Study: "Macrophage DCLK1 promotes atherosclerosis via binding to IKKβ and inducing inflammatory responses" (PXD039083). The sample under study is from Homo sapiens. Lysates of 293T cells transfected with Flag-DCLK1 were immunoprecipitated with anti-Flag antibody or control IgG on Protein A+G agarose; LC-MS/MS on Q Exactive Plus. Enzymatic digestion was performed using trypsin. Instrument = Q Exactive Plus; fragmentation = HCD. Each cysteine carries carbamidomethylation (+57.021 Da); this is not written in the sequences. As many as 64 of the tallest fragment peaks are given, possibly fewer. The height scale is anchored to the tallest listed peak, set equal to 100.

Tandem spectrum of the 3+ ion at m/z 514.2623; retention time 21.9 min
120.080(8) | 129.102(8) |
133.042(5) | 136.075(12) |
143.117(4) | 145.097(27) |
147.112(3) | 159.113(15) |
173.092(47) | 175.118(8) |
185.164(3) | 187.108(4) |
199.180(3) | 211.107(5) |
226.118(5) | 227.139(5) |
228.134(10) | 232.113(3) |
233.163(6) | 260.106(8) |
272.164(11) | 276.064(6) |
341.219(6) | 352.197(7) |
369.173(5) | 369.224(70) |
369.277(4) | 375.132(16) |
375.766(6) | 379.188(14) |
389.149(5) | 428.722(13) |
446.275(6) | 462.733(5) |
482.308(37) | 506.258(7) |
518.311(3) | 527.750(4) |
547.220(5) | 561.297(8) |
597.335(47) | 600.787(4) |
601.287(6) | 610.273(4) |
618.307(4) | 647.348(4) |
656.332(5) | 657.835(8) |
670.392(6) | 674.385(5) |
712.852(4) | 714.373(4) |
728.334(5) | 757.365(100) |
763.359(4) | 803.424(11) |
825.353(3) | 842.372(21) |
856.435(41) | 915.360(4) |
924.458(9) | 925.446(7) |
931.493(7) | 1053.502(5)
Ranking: {"VQIFEYNENTRK": "90%"}
Modified residues: none
Molecular formula: C68H105N19O22
Calculated mass: 1539.7682 Da
Explained intensity: 12%
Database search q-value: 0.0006
Protein's organism: Homo sapiens
Observed mass: 1539.765 Da
Ions assigned: 136.075 Imm-Y, 228.134 b2, 924.458 y7, 120.080 Imm-F, 129.102 y1-H2O, 341.219 b3, 462.733 y7++, 211.107 b2-NH3, 1053.502 y8, 647.348 y5, 600.787 y9++, 712.852 y11-NH3++, 763.359 b6-NH3, 518.311 y4, 147.112 y1